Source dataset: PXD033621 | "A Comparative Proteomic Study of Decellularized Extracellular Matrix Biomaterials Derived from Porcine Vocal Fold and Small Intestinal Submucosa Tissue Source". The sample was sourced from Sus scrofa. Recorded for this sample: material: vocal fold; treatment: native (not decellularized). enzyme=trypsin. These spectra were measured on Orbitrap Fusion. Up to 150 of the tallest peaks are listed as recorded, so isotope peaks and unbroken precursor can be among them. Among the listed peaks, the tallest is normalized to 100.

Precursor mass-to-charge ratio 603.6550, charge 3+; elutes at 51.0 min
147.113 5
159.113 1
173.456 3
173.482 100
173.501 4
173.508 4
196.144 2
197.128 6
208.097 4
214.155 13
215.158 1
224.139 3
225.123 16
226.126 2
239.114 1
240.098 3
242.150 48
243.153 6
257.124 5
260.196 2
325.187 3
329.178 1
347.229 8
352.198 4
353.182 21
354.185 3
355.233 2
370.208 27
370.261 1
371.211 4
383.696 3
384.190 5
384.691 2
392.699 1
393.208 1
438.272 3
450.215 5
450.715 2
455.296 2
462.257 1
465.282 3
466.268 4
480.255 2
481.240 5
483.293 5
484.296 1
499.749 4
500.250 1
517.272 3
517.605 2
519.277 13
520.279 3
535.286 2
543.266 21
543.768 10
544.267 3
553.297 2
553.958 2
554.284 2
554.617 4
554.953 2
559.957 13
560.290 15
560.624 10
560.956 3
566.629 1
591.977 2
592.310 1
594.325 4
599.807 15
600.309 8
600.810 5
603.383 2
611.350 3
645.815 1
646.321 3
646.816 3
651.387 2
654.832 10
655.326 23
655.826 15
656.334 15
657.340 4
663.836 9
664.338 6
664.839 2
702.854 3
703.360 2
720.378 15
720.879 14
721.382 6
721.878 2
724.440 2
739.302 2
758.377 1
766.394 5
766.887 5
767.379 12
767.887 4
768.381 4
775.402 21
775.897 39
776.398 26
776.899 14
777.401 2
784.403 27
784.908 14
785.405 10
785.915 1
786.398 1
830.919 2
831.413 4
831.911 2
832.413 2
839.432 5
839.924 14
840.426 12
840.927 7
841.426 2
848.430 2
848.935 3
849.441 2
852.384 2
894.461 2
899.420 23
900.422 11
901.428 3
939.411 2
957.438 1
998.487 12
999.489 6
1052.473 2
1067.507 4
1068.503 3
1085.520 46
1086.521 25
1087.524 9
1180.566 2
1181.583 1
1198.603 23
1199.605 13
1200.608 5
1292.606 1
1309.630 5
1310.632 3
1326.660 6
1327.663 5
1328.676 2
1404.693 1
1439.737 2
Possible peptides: {"IQQLQISVDQHGDSLK": "99%"}
Modified residues: none
Neutral mass: 1807.943 Da
Fragment matches: 147.113 (y1), 260.196 (y2), 347.229 (y3), 462.257 (y4), 519.277 (y5), 784.403 (y7), 392.699 (y7 2+), 899.420 (y8), 450.215 (y8 2+), 998.487 (y9), 499.749 (y9 2+), 1085.520 (y10), 543.266 (y10 2+), 1198.603 (y11), 599.807 (y11 2+), 1326.660 (y12), 663.836 (y12 2+), 1439.737 (y13), 720.378 (y13 2+), 848.430 (y15 2+), 242.150 (b2), 370.208 (b3), 483.293 (b4), 611.350 (b5), 724.440 (b6), 383.696 (y7-H2O 2+), 384.190 (y7-NH3 2+), 1067.507 (y10-H2O), 1309.630 (y12-NH3), 654.832 (y12-H2O 2+), 655.326 (y12-NH3 2+), 775.402 (y14-H2O 2+), 775.897 (y14-NH3 2+), 839.432 (y15-H2O 2+), 839.924 (y15-NH3 2+), 224.139 (b2-H2O), 225.123 (b2-NH3), 352.198 (b3-H2O), 353.182 (b3-NH3), 465.282 (b4-H2O), 466.268 (b4-NH3), 594.325 (b5-NH3), 214.155 (a2), 455.296 (a4), 257.124 (internal-QQ), 355.233 (internal-LQI), 215.158 (a2 13C), 226.126 (b2-NH3 13C), 243.153 (b2 13C), 354.185 (b3-NH3 13C), 371.211 (b3 13C), 384.691 (y7-NH3 2+ 13C), 450.715 (y8 2+ 13C), 484.296 (b4 13C), 500.250 (y9 2+ 13C), 520.279 (y5 13C), 543.768 (y10 2+ 13C), 544.267 (y10 2+ 13C2), 600.309 (y11 2+ 13C), 600.810 (y11 2+ 13C2), 655.826 (y12-NH3 2+ 13C), 656.334 (y12-NH3 2+ 13C2), 664.338 (y12 2+ 13C), 664.839 (y12 2+ 13C2), 720.879 (y13 2+ 13C), 721.382 (y13 2+ 13C2), 721.878 (y13 2+ 13C3), 776.398 (y14-NH3 2+ 13C), 776.899 (y14-NH3 2+ 13C2), 777.401 (y14-NH3 2+ 13C3), 785.405 (y7 13C), 840.426 (y15-NH3 2+ 13C), 840.927 (y15-NH3 2+ 13C2), 841.426 (y15-NH3 2+ 13C3), 848.935 (y15 2+ 13C), 849.441 (y15 2+ 13C2), 900.422 (y8 13C), 901.428 (y8 13C2), 999.489 (y9 13C), 1068.503 (y10-H2O 13C), 1086.521 (y10 13C), 1087.524 (y10 13C2), 1199.605 (y11 13C), 1200.608 (y11 13C2), 1310.632 (y12-NH3 13C), 1327.663 (y12 13C), 1328.676 (y12 13C2)